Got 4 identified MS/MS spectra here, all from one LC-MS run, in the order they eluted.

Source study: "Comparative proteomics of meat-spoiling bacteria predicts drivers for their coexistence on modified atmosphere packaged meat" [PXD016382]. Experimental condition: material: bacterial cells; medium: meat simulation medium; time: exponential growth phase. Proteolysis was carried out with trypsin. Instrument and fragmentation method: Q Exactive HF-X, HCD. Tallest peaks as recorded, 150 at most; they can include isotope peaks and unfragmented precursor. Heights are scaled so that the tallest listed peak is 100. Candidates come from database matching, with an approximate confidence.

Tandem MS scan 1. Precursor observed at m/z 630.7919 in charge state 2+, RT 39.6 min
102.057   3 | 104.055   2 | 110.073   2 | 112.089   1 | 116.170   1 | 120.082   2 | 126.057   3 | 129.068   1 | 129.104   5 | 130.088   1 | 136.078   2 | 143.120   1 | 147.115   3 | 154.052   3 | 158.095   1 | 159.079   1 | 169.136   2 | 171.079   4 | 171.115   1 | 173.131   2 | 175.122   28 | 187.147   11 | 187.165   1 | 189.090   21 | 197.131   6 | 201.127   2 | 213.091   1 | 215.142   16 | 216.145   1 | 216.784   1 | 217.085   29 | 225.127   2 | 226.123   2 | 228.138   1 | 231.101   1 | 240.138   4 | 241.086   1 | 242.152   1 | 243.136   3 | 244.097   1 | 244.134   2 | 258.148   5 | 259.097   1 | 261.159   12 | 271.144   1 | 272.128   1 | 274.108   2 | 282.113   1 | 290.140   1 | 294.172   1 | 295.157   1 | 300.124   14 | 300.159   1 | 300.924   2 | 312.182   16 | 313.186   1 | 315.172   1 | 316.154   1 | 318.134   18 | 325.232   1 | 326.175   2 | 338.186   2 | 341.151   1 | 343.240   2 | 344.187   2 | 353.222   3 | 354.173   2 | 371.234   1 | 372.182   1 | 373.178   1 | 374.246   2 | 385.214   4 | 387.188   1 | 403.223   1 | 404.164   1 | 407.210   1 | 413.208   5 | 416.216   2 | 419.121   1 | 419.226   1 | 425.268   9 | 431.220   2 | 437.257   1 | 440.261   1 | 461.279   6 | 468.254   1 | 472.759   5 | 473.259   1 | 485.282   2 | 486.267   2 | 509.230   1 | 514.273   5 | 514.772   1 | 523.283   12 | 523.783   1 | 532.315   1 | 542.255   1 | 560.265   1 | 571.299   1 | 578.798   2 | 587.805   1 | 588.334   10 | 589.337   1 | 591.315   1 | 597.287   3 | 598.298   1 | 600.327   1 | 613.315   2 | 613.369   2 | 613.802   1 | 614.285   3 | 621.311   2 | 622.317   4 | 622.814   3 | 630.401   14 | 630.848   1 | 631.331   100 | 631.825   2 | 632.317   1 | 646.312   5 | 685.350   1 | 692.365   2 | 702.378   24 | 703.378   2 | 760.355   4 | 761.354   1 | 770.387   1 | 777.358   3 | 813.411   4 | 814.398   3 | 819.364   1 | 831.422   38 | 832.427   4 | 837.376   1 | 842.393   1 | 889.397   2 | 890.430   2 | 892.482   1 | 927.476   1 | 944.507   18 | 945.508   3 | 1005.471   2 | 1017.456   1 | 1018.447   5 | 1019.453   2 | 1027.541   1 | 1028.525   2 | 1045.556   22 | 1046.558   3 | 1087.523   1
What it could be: {"EIEEYC[Carbamidomethyl]VYR": "confident, 99%"}
Matched peaks: 102.06 -> a1; 112.09 -> R-NH3 immonium; 136.08 -> Y immonium; 158.10 -> y1-NH3; 175.12 -> y1; 215.14 -> a2; 216.15 -> a2 M+1; 225.13 -> b2-H2O; 243.14 -> b2; 338.19 -> y2; 344.19 -> a3; 354.17 -> b3-H2O; 372.18 -> b3; 437.26 -> y3; 597.29 -> y4; 760.36 -> y5; 761.35 -> y5 M+1; 889.40 -> y6; 1018.45 -> y7; 1019.45 -> y7 M+1
Likely co-fragmented peptide: SETLENYIHR [z=2] - 217.09 -> b2; 312.18 -> y2; 318.13 -> b3; 425.27 -> y3; 431.22 -> b4; 560.27 -> b5; 588.33 -> y4; 702.38 -> y5; 831.42 -> y6; 837.38 -> b7; 944.51 -> y7; 1045.56 -> y8; 1087.52 -> b9

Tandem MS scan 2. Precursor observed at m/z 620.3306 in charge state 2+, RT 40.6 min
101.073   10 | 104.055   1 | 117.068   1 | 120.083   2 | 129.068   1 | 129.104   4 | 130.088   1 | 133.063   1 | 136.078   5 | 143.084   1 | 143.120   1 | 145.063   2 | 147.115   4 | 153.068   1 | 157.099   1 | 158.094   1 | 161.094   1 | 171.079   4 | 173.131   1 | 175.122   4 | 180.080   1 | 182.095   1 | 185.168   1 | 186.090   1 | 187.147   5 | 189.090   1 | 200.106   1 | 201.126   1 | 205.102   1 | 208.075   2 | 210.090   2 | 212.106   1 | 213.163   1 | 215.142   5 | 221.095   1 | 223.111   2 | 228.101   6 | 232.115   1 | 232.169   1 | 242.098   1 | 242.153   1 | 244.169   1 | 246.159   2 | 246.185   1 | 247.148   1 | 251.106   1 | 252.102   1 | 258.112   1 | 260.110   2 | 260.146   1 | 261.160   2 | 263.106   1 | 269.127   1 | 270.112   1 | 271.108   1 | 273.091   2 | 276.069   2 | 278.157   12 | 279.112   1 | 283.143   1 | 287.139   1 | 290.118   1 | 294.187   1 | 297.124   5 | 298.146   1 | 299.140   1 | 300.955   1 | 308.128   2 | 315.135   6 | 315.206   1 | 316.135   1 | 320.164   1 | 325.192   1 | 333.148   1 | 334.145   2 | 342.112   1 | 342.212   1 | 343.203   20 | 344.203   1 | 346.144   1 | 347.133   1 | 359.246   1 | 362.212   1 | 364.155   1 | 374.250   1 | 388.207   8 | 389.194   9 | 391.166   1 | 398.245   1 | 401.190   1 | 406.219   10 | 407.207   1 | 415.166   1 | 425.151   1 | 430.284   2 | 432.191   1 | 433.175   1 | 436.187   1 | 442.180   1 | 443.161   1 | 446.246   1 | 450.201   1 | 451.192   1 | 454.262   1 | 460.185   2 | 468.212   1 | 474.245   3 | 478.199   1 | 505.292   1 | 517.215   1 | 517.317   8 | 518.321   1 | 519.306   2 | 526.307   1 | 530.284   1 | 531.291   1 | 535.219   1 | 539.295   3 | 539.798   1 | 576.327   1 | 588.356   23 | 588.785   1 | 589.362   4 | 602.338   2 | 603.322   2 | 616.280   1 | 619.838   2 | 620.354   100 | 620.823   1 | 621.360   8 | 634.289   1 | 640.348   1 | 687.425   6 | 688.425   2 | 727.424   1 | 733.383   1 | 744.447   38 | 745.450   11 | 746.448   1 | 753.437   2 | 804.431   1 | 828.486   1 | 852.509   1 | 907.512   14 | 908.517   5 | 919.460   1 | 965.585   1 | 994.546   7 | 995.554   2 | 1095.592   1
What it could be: {"GSTSYGVASALAR": "confident, 99%"}
Matched peaks: 117.07 -> a2; 129.10 -> internal GV-CO; 136.08 -> Y immonium; 145.06 -> b2; 157.10 -> internal GV; 158.09 -> y1-NH3; 161.09 -> internal ST-CO; 171.08 -> internal ST-H2O; 175.12 -> y1; 189.09 -> internal ST; 221.10 -> internal YG; 223.11 -> internal SY-CO; 228.10 -> b3-H2O; 246.16 -> y2; 251.11 -> internal SY; 290.12 -> internal SYG-H2O; 308.13 -> internal SYG; 315.14 -> b4-H2O; 316.14 -> b4-H2O M+1; 320.16 -> internal YGV; 333.15 -> b4; 343.20 -> internal ASAL; 344.20 -> internal ASAL M+1; 359.25 -> y3; 430.28 -> y4; 454.26 -> y9^2+; 478.20 -> b5-H2O; 517.32 -> y5; 518.32 -> y5 M+1; 535.22 -> b6-H2O; 539.30 -> y11-H2O^2+; 539.80 -> y11-H2O^2+ M+1; 588.36 -> y6; 589.36 -> y6 M+1; 634.29 -> b7-H2O; 687.43 -> y7; 688.43 -> y7 M+1; 727.42 -> y8-NH3; 744.45 -> y8; 745.45 -> y8 M+1; 746.45 -> y8 M+2; 907.51 -> y9; 908.52 -> y9 M+1; 994.55 -> y10; 995.55 -> y10 M+1; 1095.59 -> y11
Likely co-fragmented peptide: DC[Carbamidomethyl]LVINPNAPK [z=2] - 147.12 -> y1; 244.17 -> y2; 276.07 -> b2; 315.21 -> y3; 526.31 -> y5; 640.35 -> y6; 753.44 -> y7; 852.51 -> y8

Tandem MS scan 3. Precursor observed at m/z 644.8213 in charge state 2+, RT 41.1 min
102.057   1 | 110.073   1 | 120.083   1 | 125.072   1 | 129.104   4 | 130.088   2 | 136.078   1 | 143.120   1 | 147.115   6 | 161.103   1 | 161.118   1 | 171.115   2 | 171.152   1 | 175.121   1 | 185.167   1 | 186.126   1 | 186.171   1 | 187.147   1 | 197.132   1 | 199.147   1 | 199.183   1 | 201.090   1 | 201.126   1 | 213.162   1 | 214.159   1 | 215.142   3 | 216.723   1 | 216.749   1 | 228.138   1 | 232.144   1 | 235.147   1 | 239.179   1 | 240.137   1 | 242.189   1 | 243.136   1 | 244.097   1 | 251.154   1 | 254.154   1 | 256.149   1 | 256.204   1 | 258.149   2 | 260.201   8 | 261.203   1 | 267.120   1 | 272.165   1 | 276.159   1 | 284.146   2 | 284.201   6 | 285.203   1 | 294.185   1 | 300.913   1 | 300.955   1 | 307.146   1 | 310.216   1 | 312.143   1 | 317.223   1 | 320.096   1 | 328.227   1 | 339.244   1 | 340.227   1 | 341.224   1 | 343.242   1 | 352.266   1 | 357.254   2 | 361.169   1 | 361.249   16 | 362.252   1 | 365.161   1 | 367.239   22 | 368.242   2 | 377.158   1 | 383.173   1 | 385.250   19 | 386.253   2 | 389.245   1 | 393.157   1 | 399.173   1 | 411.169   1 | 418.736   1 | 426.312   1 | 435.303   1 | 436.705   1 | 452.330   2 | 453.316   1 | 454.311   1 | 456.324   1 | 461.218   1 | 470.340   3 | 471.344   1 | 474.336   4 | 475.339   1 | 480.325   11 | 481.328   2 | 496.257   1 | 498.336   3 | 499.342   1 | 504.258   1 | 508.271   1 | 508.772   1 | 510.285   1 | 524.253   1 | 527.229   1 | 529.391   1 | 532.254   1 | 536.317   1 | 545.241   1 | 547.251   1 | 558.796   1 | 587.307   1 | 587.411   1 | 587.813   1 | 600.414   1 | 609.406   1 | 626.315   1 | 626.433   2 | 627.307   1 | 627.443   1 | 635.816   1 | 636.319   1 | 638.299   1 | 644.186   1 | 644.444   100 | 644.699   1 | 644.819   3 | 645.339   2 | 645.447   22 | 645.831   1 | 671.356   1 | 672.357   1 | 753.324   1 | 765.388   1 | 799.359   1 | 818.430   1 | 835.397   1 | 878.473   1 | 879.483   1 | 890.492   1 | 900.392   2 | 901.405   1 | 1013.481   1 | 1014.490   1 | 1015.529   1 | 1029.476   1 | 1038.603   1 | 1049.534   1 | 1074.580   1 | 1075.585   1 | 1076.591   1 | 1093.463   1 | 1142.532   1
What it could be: {"DGTHLNDFIEK": "probable, 90%"}
Matched peaks: 102.06 -> E immonium; 110.07 -> H immonium; 120.08 -> F immonium; 129.10 -> y1-H2O; 130.09 -> y1-NH3; 147.12 -> y1; 258.15 -> y2-H2O; 276.16 -> y2; 383.17 -> a4; 389.25 -> y3; 393.16 -> b4-H2O; 411.17 -> b4; 496.26 -> a5; 508.27 -> y8^2+; 508.77 -> y8^2+ M+1; 524.25 -> b5; 536.32 -> y4; 558.80 -> y9^2+; 587.31 -> y10^2+; 587.81 -> y10^2+ M+1; 635.82 -> p-H2O^2+; 636.32 -> p-H2O^2+ M+1; 638.30 -> b6; 644.82 -> p^2+; 753.32 -> b7; 765.39 -> y6; 878.47 -> y7; 879.48 -> y7 M+1; 900.39 -> b8; 1013.48 -> b9; 1014.49 -> b9 M+1; 1015.53 -> y8; 1142.53 -> b10

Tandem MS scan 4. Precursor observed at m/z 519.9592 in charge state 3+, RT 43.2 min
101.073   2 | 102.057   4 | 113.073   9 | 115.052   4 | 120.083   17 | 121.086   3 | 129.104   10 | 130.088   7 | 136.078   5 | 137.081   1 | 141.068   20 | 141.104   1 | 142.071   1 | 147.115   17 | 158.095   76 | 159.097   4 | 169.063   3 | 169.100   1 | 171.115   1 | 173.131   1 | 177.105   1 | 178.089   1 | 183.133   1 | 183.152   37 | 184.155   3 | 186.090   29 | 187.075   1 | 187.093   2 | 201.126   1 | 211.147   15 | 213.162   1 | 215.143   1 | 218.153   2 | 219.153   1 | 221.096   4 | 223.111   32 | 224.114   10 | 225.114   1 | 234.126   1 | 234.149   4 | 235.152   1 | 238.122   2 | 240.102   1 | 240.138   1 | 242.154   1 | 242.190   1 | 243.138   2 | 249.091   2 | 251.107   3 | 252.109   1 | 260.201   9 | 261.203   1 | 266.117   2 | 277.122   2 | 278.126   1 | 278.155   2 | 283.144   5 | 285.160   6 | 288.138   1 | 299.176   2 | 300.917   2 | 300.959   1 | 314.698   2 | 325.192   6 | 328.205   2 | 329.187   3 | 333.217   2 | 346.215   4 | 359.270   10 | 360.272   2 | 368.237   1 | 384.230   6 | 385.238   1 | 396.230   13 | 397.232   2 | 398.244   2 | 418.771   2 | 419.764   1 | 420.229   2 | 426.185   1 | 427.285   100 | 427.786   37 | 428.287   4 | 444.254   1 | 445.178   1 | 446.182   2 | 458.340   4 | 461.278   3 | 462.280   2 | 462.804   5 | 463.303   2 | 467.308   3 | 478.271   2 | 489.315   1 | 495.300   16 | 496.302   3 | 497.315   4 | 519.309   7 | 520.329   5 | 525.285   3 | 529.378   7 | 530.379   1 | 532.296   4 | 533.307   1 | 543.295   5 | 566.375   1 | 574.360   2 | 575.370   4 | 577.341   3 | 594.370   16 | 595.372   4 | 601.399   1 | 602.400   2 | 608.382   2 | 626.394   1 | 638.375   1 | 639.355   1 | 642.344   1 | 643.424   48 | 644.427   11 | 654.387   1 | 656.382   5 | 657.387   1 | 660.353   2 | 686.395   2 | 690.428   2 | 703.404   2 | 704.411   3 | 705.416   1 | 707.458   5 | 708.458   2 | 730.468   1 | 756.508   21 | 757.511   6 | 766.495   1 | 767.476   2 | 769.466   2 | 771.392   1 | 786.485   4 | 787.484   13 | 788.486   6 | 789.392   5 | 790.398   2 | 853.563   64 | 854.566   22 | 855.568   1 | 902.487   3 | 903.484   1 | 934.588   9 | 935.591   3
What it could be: {"KQAQSLLEQWQAK": "probable, 90%"}
Matched peaks: 101.07 -> Q immonium; 102.06 -> E immonium; 120.08 -> b2-H2O^2+; 129.10 -> y1-H2O; 130.09 -> y1-NH3; 147.12 -> y1; 201.13 -> y2-NH3; 218.15 -> y2; 240.14 -> b2-NH3; 328.21 -> b3; 329.19 -> y3-NH3; 346.22 -> y3; 385.24 -> b7^2+; 525.29 -> b5-H2O; 532.30 -> y4; 543.30 -> b5; 638.38 -> b6-H2O; 639.36 -> b6-NH3; 642.34 -> y11-H2O^2+; 656.38 -> b6; 657.39 -> b6 M+1; 660.35 -> y5; 769.47 -> b7; 771.39 -> y6-H2O; 789.39 -> y6; 790.40 -> y6 M+1; 902.49 -> y7; 903.48 -> y7 M+1
Likely co-fragmented peptide: EGFELQVSK [z=2] - 187.08 -> b2; 234.15 -> y2; 333.22 -> y3; 461.28 -> y4; 574.36 -> y5; 703.40 -> y6